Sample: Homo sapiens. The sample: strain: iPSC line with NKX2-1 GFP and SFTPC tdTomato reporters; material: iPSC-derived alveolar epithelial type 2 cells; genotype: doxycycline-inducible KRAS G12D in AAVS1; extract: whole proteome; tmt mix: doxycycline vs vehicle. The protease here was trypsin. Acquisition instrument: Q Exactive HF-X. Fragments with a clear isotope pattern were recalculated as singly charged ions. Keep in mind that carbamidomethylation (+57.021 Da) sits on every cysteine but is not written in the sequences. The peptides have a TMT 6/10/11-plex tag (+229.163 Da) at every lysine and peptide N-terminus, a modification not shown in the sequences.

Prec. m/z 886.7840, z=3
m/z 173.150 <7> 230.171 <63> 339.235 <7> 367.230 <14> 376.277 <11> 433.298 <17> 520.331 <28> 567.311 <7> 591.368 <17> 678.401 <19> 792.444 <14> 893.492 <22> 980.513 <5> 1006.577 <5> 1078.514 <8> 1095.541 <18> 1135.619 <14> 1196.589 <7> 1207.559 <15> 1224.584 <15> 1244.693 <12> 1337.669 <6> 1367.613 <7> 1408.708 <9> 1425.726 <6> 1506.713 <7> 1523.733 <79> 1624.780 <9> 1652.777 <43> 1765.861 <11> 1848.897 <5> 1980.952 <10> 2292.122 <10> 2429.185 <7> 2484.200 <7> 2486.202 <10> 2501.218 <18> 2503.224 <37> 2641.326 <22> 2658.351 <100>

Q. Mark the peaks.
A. prec 2658.351, b11 1523.733, intact tag 230.171, b12 1652.777, y3 520.331, y7 893.492, y5 678.401, b7 1095.541, y4 591.368, y2 433.298, b8-NH3 1207.559, b8 1224.584, y9 1135.619, y6 792.444, b1 367.230, b13 1765.861, y1 376.277, y19 2292.122, b15 1980.952, a12 1624.780, b10 1408.708, b7-NH3 1078.514, a8 1196.589, b11-NH3 1506.713, a1 339.235, b3 567.311, b9 1337.669, b6 980.513, y8 1006.577, b14-H2O 1848.897

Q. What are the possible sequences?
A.
- HAEQERDELADEITNSASGK [99%]

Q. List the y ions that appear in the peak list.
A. y1, y2, y3, y4, y5, y6, y7, y8, y9 and y19.